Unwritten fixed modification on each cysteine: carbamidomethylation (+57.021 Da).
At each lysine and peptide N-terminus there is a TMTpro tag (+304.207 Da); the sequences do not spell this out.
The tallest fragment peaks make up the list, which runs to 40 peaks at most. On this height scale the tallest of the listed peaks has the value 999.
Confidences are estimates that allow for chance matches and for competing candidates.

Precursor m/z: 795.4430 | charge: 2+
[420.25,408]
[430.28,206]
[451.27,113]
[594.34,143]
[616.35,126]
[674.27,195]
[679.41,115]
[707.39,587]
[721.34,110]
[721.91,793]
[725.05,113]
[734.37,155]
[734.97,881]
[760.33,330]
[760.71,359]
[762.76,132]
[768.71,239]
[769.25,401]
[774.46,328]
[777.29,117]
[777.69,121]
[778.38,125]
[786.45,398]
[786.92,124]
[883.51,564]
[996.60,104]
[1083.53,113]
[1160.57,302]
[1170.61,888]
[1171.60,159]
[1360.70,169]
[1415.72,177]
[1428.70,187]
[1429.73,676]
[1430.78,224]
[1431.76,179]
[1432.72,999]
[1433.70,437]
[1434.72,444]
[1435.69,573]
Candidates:
1. DSSLPNLEALAR (confidence 99%)
Calculated mass: 1588.8745 Da
Bonds covered: 6 of 11
Source protein: Uncharacterized protein (KY5_2340, A0A291Q733)
Position in protein: 259-270
Protein's organism: Streptomyces formicae
Observed mass: 1588.871 Da
Residues whose order the peaks leave open: P5-E8, A9-A11
Fragment ions: y4 430.28, y8 883.51, y9 996.60, y10 1083.53, y11 1170.61, b1 420.25, b3 594.34, b4 707.39, b8 1160.57, b11 1415.72, a4 679.41, y11 isotope 1171.60

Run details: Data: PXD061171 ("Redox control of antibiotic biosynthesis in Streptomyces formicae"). The sample originates from Streptomyces formicae. Experimental condition: material: whole-cell biomass; medium: SFM agar; time: 5 days growth. Digestion enzyme: trypsin. Instrument: Orbitrap Eclipse, CID. MS2 resolution: low (0.5 m/z tolerance).